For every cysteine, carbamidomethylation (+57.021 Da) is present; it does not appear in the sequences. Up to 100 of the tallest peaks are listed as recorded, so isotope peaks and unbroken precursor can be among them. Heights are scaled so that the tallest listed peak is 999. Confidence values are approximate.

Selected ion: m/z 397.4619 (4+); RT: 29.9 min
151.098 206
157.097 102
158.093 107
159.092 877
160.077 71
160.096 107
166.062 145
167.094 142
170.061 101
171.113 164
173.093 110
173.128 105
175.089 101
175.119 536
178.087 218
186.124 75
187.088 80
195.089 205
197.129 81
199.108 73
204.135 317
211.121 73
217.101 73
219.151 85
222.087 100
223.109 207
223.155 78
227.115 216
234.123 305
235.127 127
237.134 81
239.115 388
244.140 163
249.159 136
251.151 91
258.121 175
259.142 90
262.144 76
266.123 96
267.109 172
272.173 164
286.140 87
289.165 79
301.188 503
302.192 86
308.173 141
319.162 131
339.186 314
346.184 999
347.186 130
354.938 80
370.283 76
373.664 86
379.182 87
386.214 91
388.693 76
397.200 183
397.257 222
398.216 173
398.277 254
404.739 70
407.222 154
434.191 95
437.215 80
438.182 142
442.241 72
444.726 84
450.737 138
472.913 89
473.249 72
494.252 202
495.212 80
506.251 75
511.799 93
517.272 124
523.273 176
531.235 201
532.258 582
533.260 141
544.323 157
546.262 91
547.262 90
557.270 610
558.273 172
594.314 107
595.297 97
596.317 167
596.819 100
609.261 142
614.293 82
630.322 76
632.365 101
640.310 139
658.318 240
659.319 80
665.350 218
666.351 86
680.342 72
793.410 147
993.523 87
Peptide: AVHELDNHEIKPGK
Probability correct: 90%
Other contenders: none found
Elemental formula: C69H111N21O22; Intensity explained: 12%; Measured neutral mass: 1585.818 Da; Order not shown by the fragments: A1-V2, L5-N7, H8-K11, G13-K14
Ion assignments:
| m/z | ion |
|---|---|
| 151.098 | y3²⁺ |
| 171.113 | b2 |
| 186.124 | y2-H2O |
| 204.135 | y2 |
| 301.188 | y3 |
| 302.192 | y3 iso1 |
| 308.173 | b3 |
| 354.938 | y12⁴⁺ |
| 404.739 | y7²⁺ |
| 437.215 | b4 |
| 472.913 | y12³⁺ |
| 473.249 | y12³⁺ iso1 |

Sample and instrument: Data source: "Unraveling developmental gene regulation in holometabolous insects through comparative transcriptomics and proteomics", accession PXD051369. The sample is from Bombyx mori. Sample details: material: whole animal; time: pupa, day 3 post-pupation; stage: pupa. Digestion protease: trypsin. MS2 spectra: HCD, acquired on Orbitrap Exploris 480.